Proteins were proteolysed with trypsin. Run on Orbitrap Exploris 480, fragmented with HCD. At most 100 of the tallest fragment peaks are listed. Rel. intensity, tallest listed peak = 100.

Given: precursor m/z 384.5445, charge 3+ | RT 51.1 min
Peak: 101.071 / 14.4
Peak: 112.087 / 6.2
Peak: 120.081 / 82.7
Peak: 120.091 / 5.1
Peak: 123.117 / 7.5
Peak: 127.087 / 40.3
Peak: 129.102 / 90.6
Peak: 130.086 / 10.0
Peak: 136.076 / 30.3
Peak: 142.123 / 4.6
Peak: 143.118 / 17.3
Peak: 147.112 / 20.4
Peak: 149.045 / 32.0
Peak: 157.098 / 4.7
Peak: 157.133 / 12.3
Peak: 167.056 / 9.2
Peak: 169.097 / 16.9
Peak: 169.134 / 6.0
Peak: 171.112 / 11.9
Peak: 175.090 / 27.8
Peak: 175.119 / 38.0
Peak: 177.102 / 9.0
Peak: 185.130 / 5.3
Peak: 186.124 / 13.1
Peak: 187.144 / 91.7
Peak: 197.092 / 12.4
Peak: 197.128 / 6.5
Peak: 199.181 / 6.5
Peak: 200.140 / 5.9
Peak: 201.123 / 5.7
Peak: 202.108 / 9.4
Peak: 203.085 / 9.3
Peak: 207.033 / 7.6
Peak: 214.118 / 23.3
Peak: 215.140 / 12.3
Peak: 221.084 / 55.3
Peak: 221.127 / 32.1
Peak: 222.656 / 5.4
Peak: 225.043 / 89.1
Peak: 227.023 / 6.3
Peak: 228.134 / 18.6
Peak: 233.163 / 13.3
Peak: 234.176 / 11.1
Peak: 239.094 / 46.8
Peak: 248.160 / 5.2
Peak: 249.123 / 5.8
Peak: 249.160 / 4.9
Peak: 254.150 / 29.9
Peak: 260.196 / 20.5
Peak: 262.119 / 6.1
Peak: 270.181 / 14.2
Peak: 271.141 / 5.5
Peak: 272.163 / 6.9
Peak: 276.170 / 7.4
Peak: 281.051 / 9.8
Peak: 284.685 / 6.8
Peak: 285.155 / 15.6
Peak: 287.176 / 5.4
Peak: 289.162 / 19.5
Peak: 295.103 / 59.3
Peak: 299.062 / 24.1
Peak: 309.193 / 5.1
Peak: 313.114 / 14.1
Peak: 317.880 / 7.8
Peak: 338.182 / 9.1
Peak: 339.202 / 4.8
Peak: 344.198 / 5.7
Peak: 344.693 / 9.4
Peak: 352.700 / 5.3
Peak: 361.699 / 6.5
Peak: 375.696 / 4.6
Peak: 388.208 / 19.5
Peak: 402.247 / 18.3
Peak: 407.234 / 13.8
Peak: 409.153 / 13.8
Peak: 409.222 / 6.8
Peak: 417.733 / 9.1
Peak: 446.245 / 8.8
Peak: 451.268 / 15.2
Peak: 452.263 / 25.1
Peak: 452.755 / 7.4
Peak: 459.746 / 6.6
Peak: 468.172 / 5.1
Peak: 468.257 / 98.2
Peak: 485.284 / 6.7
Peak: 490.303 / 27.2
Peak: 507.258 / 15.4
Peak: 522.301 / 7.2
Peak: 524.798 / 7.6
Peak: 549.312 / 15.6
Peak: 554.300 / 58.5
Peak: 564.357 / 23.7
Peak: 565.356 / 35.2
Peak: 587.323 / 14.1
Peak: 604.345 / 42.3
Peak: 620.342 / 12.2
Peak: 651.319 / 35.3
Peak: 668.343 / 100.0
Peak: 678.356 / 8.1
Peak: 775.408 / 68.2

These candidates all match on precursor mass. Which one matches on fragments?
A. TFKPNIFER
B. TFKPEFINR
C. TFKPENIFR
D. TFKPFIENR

Option B, TFKPEFINR.

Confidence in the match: firm
Ion assignments: 112.09: imm. R-NH3; 120.08: imm. F; 175.12: y1; 221.13: a2; 249.12: b2; 289.16: y2; 375.70: b6++; 388.21: y6++; 402.25: y3; 549.31: y4; 678.36: y5; 775.41: y6